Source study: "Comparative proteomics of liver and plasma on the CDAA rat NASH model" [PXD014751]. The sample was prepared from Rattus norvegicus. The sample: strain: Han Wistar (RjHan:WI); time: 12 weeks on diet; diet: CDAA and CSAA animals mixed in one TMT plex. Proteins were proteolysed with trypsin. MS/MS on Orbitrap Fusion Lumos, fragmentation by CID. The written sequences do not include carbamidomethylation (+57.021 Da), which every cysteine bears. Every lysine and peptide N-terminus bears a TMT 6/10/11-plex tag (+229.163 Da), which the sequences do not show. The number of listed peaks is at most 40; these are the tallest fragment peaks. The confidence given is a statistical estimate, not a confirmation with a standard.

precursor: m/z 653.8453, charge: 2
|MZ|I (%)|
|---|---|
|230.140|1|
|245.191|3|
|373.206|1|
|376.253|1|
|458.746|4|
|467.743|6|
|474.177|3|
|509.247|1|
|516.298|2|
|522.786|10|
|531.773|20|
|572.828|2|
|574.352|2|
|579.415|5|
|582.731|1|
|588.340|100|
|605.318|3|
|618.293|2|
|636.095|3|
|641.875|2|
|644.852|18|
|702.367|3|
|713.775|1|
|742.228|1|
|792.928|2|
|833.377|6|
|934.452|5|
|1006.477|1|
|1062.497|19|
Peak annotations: 245.191 y2 | 516.298 b4 | 605.318 y5 | 644.852 precursor-H2O++ | 702.367 b6 | 833.377 b7 | 934.452 b8 | 1006.477 y10 | 1062.497 b9
Possible identities:
1) AGGTGEMTQLL	firm
Modifications: only the fixed ones
Elemental formula: C52[13C]4H96N13[15N]O19S
Monoisotopic mass: 1305.6801 Da
Source protein: Fructose-1,6-bisphosphatase 1 (Fbp1, P19112)
Precursor neutral mass: 1305.676 Da
Termini: one end was not made by the enzyme
Residues whose order the peaks leave open: G2-T4, G5-E6